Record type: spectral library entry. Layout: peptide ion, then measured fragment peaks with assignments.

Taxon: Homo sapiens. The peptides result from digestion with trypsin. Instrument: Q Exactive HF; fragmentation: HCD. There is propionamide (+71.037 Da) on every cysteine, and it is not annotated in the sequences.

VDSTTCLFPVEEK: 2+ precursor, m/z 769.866
• [110.071]=592
• [120.081]=292 immonium F
• [126.055]=89
• [129.102]=486 y1-H2O
• [130.065]=91
• [130.086]=111 y1-NH3
• [136.075]=451
• [138.055]=275
• [147.112]=277 y1
• [154.940]=89
• [169.097]=221
• [169.134]=96
• [175.118]=556
• [195.149]=184
• [199.181]=201
• [215.103]=288 b2
• [223.143]=121
• [224.040]=347
• [228.097]=116
• [241.092]=608
• [276.155]=95 y2
• [285.118]=1000
• [326.171]=94 int PVE
• [370.206]=313
• [398.202]=316
• [487.262]=397
• [495.122]=228
• [536.640]=231
• [601.318]=885 y5
• [701.383]=239
• [730.839]=562
• [748.382]=426 y6
• [841.336]=132
• [861.459]=193 y7
• [988.387]=89
• [1027.432]=457
• [1029.428]=213
• [1035.501]=223
• [1136.562]=84 y9
• [1140.519]=578
How sure: probable, 90%